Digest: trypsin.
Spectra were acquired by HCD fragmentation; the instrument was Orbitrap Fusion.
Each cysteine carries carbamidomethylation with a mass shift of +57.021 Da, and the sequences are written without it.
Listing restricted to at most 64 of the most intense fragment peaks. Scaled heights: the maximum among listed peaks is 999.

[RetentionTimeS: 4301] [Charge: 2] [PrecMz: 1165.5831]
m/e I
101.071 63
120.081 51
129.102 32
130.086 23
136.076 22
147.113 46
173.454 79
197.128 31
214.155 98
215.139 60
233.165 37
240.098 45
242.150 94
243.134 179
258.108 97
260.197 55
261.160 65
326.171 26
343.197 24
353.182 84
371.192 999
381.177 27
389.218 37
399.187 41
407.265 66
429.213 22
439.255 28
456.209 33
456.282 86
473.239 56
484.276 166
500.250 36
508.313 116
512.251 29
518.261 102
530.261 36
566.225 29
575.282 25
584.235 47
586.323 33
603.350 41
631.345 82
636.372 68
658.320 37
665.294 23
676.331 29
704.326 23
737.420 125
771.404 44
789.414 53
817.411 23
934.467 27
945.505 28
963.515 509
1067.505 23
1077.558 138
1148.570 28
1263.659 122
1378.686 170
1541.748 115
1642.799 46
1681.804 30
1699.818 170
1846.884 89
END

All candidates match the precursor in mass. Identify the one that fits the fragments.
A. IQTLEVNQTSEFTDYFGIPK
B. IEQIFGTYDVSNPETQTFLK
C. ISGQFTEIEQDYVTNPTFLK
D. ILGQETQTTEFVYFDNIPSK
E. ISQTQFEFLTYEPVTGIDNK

B.

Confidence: 99%
Fragment ions: imm Q = 101.071; imm F = 120.081; y1-H2O = 129.102; y1-NH3 = 130.086; imm Y = 136.076; y1 = 147.113; int(QI-CO) = 214.155; a2 = 215.139; int(IF-CO) = 233.165; int(EQ-H2O) = 240.098; int(QI) = 242.150; b2 = 243.134; int(EQ) = 258.108; y2 = 260.197; int(IF) = 261.160; a3 = 343.197; b3-H2O = 353.182; b3 = 371.192; int(QIF) = 389.218; y3 = 407.265; int(PETQ) = 456.209; a4 = 456.282; b4 = 484.276; y4 = 508.313; int(EQIF) = 518.261; a5 = 603.350; b5 = 631.345; y5 = 636.372; int(PETQTF) = 704.326; y6 = 737.420; b7-H2O = 771.404; b7 = 789.414; b8-H2O = 934.467; y8-H2O = 945.505; y8 = 963.515; b9 = 1067.505; y9 = 1077.558; b10-H2O = 1148.570; y11 = 1263.659; y12 = 1378.686; y13 = 1541.748; y14 = 1642.799; y15-H2O = 1681.804; y15 = 1699.818; y16 = 1846.884